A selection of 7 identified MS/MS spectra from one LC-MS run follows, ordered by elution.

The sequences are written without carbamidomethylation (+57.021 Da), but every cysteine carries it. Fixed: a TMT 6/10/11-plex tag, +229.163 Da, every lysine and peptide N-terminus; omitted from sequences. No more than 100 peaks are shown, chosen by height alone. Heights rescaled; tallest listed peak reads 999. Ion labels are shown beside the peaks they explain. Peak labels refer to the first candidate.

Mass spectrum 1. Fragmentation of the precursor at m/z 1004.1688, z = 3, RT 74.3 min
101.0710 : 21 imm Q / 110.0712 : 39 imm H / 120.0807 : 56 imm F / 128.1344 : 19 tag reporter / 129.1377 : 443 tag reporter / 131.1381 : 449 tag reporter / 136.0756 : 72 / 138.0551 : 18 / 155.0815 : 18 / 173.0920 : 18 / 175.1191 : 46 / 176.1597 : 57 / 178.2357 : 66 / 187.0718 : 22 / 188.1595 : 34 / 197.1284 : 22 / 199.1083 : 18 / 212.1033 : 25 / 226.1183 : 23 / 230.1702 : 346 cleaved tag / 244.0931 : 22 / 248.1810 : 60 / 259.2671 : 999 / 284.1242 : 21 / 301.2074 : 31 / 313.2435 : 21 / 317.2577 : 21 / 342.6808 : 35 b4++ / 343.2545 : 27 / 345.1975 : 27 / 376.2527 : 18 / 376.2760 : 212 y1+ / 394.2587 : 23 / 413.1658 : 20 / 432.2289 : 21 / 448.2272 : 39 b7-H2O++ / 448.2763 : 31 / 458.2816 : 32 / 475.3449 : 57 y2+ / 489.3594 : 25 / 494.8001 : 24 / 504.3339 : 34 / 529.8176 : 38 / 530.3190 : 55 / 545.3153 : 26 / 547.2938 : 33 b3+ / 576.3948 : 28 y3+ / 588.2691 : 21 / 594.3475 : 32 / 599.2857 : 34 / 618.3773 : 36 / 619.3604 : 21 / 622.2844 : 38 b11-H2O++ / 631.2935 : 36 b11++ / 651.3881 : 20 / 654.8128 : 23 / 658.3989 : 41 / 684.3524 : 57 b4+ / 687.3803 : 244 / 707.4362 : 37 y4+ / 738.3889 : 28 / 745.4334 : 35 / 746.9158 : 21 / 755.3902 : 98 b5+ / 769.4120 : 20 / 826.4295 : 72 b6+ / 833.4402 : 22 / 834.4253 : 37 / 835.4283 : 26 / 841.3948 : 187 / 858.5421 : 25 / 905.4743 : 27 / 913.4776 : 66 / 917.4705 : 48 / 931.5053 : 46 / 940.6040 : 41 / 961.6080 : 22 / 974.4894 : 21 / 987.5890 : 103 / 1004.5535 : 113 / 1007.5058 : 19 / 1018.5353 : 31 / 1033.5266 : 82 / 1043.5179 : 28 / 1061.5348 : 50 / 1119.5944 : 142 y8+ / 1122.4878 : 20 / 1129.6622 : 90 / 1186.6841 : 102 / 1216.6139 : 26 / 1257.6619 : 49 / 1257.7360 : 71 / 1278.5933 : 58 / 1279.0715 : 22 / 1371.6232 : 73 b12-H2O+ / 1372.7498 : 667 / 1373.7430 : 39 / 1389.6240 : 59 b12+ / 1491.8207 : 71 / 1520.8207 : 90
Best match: TSEHAASM[+15.9949]GGSQIFLEPGEEMTVK (high, 90%)
Monoisotopic mass: 3009.4829 Da
Precursor mass error: +0.5 ppm
Protein match: D-alanyl-D-alanine carboxypeptidase DacF (dacF, P38422)

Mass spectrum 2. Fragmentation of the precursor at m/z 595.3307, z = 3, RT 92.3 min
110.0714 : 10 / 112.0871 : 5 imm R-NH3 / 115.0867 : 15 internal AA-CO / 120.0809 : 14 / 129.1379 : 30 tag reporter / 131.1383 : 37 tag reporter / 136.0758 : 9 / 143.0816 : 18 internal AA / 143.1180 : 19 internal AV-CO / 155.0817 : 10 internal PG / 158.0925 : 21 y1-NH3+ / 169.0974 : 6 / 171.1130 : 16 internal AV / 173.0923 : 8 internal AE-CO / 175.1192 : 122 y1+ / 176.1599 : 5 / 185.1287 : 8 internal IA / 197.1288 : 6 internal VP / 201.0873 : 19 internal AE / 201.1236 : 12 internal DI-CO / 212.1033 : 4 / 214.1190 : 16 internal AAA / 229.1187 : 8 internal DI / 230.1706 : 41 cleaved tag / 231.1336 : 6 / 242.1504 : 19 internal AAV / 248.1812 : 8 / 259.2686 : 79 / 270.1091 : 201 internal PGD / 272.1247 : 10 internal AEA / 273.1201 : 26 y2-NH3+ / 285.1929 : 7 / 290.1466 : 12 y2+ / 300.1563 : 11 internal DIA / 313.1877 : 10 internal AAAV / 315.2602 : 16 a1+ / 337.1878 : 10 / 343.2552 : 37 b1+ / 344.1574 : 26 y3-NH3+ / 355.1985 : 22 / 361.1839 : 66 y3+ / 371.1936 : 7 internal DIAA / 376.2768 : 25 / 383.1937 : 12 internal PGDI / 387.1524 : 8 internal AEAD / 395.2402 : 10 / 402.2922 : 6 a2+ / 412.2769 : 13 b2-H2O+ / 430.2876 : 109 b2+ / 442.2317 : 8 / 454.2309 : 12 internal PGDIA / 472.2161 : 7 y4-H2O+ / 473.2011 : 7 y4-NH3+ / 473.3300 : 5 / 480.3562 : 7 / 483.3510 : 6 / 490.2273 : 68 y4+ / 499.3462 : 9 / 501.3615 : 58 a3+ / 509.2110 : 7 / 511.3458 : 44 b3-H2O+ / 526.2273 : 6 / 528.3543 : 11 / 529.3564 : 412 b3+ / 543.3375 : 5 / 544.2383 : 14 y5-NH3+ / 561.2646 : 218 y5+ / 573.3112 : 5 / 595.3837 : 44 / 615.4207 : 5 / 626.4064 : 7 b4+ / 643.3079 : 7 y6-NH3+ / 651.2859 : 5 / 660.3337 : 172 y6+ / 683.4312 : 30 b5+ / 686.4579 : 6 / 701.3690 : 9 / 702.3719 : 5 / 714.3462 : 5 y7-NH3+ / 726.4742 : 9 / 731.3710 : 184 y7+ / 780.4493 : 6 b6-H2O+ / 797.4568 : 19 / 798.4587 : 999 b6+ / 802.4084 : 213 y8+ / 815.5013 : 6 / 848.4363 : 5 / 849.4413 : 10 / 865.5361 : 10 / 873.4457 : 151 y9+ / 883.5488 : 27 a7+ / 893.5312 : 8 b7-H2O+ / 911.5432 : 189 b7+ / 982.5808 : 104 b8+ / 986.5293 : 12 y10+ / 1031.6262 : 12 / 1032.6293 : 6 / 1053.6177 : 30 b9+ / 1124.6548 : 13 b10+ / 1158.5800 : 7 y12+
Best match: LSVPGDIAAAVAEADR (very high, 99%)
Monoisotopic mass: 1782.9679 Da
Precursor mass error: +1.3 ppm
Protein match: Glutamine--fructose-6-phosphate aminotransferase [isomerizing] (glmS, P0CI73)

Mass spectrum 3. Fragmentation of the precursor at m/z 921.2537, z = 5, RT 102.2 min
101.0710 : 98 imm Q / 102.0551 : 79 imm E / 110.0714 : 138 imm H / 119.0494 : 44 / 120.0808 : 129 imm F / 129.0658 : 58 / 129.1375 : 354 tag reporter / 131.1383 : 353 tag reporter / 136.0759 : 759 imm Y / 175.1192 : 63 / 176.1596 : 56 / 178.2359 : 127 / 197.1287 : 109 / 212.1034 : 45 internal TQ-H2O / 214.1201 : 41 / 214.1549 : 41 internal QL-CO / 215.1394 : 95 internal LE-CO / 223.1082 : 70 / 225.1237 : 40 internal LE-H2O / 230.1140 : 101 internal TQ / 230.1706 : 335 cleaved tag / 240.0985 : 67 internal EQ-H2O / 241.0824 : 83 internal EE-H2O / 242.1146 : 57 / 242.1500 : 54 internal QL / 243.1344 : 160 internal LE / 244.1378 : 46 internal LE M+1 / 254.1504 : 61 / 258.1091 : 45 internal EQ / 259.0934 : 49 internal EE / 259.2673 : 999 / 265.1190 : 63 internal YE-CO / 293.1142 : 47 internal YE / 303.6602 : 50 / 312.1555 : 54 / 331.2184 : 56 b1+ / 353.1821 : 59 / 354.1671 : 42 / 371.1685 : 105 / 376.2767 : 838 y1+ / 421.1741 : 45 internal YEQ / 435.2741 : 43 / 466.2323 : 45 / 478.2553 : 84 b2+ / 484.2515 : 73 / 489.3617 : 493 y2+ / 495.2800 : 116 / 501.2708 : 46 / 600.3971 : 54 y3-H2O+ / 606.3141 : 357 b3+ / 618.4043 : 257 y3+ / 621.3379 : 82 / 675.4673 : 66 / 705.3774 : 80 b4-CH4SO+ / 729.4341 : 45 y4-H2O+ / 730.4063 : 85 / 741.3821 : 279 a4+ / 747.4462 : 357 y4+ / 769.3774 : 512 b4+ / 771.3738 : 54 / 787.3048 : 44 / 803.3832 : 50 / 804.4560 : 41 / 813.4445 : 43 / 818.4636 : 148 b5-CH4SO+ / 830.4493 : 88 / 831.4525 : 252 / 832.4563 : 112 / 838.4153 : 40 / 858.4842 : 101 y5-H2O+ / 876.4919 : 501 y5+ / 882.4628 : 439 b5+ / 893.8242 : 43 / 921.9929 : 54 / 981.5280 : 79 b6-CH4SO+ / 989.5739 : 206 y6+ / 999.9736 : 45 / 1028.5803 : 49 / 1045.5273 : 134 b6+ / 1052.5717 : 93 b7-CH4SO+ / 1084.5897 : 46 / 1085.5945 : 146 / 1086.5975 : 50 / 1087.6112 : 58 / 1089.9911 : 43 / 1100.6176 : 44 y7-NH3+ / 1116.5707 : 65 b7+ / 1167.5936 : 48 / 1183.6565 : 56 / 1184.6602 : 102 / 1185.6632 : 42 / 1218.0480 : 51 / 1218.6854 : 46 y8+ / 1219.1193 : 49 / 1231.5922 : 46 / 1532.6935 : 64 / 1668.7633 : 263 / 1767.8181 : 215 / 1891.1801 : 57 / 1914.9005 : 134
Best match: TM[+15.9949]QYLYANGDQHVFM[+15.9949]DTSSYEQLELSATQIEEELK (high, 90%)
Monoisotopic mass: 4601.1871 Da
Precursor mass error: +9.8 ppm
Protein match: Elongation factor P (efp, P49778)

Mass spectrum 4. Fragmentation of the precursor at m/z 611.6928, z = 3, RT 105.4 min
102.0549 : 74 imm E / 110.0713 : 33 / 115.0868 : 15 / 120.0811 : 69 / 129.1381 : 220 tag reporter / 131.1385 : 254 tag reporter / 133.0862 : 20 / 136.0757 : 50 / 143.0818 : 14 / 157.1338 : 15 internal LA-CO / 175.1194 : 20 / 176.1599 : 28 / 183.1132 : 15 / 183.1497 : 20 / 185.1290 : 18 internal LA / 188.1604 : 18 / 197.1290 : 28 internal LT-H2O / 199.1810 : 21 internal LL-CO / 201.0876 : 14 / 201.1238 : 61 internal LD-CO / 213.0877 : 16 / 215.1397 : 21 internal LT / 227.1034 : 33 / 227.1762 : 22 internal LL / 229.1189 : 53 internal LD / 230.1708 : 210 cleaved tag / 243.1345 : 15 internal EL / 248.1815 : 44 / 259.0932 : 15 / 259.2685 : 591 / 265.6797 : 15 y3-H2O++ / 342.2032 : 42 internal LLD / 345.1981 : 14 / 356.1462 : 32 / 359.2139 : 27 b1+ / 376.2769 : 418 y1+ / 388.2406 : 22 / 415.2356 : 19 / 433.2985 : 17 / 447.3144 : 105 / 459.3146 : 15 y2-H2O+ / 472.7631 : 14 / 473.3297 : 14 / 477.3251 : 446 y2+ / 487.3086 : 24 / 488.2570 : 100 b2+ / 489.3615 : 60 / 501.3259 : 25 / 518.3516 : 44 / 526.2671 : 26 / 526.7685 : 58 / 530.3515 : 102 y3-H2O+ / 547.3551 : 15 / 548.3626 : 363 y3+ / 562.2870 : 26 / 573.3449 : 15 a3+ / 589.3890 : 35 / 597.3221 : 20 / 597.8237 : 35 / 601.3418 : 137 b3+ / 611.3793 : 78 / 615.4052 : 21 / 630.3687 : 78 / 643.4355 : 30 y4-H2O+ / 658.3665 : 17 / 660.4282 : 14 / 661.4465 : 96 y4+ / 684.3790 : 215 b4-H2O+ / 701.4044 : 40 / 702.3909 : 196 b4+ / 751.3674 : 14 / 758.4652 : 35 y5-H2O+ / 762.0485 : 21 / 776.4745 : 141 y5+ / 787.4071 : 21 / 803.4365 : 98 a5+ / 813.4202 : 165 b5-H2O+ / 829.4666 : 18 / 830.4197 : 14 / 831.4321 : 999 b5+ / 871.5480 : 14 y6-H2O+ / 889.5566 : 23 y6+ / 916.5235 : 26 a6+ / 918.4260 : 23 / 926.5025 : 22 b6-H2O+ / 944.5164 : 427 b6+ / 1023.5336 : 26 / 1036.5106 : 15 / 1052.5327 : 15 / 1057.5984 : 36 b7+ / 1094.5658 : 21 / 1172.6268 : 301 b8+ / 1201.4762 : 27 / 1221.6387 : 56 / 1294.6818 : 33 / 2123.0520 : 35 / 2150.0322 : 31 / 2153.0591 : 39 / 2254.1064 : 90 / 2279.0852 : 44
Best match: EELTELLDLATK (very high, 99%)
Monoisotopic mass: 1832.0548 Da
Precursor mass error: +0.9 ppm
Protein match: Putative NAD(P)H nitroreductase YodC (yodC, P81102)

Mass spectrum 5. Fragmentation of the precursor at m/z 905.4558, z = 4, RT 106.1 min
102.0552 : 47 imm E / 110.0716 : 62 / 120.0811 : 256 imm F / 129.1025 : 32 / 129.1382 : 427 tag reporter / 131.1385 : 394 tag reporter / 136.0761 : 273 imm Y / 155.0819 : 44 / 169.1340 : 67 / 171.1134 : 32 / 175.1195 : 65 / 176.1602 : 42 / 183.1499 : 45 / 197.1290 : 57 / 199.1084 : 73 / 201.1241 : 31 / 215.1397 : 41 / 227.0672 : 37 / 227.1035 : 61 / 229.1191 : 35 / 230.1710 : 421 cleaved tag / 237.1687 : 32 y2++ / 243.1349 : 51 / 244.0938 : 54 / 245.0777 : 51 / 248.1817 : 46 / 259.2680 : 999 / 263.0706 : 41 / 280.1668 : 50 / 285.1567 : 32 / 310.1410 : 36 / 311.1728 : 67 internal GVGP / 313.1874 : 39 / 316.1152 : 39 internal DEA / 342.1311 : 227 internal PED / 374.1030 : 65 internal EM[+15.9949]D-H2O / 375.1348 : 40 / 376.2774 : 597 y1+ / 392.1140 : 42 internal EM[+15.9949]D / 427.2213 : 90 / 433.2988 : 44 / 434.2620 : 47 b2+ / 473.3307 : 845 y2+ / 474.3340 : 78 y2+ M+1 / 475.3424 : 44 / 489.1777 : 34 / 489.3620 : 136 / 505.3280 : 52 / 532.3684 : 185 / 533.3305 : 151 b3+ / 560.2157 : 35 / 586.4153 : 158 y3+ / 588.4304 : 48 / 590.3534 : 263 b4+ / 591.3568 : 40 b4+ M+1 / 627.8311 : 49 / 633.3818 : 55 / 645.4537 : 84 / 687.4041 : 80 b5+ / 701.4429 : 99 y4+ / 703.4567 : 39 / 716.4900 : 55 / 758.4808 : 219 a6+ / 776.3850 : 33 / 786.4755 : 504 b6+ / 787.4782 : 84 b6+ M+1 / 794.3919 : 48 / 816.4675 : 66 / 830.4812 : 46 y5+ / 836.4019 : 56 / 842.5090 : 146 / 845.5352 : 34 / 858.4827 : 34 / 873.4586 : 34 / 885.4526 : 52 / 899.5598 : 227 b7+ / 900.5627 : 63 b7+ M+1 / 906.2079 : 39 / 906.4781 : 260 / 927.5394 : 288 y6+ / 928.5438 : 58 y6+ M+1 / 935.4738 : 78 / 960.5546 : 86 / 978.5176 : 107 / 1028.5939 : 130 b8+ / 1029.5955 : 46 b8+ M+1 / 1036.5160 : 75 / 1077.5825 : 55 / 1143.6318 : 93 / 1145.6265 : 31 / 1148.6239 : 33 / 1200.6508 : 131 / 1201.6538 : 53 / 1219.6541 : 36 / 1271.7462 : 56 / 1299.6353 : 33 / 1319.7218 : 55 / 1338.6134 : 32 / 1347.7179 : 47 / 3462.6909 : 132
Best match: FGVGPVIENGFYYDVEM[+15.9949]DEAITPEDLPK (high, 90%)
Monoisotopic mass: 3617.7893 Da
Precursor mass error: +1.3 ppm
Protein match: Threonine--tRNA ligase 1 (thrS, P18255)

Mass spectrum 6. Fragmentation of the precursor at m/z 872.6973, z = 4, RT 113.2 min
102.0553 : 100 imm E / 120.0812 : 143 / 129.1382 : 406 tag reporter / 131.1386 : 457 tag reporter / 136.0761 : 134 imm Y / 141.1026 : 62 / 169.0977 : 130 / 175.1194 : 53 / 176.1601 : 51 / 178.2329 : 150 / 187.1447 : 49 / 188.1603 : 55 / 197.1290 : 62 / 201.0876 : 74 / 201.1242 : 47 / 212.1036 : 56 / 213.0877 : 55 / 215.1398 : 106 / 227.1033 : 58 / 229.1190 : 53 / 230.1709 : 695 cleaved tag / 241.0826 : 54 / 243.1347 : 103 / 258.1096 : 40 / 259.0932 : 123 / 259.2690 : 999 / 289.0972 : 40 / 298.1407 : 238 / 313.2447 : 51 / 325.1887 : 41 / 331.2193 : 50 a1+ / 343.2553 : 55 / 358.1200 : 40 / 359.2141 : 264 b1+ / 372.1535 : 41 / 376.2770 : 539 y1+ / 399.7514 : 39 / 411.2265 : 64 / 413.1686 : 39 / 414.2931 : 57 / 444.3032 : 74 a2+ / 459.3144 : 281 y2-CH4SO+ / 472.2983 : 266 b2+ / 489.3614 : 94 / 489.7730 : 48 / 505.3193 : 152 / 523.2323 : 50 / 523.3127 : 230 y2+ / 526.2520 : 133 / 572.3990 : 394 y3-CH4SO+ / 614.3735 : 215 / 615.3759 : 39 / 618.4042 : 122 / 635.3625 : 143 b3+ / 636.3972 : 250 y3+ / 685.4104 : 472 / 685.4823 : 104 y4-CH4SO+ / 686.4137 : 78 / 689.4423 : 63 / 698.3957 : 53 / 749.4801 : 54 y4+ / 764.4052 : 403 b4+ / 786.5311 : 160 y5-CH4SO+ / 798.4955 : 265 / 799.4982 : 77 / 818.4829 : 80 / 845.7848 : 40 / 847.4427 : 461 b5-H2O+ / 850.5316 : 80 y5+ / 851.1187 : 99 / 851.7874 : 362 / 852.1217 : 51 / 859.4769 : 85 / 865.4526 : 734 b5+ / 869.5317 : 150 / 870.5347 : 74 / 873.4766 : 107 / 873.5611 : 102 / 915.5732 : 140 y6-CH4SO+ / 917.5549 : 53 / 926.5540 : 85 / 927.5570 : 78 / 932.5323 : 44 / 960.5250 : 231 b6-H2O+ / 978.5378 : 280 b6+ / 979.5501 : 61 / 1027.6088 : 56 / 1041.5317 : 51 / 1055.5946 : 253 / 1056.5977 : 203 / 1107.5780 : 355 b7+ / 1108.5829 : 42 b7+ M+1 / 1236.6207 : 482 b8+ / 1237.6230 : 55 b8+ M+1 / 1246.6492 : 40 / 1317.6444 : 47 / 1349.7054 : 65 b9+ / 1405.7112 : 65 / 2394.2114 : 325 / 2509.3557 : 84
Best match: EIYETLEEIADSCQSVANNLETIIM[+15.9949]K (very high, 99%)
Monoisotopic mass: 3486.7515 Da
Precursor mass error: +2.4 ppm
Protein match: UPF0111 protein YkaA (ykaA, O34454)

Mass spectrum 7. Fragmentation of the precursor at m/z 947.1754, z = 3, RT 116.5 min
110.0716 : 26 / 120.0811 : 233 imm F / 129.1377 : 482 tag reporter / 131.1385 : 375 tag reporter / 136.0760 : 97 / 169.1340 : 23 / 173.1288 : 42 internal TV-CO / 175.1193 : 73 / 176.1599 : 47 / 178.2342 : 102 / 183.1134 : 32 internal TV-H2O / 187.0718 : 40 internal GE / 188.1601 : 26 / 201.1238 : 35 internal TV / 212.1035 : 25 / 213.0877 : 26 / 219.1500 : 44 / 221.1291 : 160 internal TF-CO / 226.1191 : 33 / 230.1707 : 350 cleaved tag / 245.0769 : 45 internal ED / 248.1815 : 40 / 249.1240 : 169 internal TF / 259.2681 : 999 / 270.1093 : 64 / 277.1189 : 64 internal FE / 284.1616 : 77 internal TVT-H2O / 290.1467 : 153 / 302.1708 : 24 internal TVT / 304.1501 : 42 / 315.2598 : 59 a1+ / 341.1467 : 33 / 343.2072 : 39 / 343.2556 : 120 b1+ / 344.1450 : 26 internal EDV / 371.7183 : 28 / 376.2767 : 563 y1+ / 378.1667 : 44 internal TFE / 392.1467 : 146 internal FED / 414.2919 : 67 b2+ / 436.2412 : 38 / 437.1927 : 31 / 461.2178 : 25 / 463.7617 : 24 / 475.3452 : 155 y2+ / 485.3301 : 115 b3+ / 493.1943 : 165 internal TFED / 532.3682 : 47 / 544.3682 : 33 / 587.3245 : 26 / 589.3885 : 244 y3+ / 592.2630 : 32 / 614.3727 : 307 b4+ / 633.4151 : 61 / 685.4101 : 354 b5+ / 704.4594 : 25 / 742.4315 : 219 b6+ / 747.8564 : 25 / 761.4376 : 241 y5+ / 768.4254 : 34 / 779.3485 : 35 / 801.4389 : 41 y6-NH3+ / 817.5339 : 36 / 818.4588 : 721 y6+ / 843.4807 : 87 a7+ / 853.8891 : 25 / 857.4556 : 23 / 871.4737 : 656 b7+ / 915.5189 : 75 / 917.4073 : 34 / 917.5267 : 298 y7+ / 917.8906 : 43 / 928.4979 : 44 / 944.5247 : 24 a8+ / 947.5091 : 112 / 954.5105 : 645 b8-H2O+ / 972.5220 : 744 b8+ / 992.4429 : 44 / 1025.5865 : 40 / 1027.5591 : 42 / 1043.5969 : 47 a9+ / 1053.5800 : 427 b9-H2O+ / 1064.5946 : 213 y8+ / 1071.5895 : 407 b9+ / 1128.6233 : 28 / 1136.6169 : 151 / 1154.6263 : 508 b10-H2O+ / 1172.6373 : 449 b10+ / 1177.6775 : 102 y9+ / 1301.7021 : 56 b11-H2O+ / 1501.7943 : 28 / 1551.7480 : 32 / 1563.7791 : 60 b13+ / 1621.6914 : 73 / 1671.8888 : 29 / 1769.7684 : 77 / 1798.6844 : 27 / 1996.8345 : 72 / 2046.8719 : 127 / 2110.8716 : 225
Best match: LAAEAGETVTFEDVLFVGGDNVK (very high, 99%)
Monoisotopic mass: 2838.5057 Da
Precursor mass error: -0.5 ppm
Protein match: Large ribosomal subunit protein bL21 (rplU, P26908)

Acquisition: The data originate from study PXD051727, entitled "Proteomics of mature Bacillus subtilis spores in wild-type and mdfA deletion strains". Sample organism: Bacillus subtilis PY79. Conditions of this sample: strain: PY79; material: mature spores; extract: high pH reversed-phase peptide fraction; fraction: 3. Enzymatic digestion was performed using trypsin. Acquisition instrument: Orbitrap Fusion.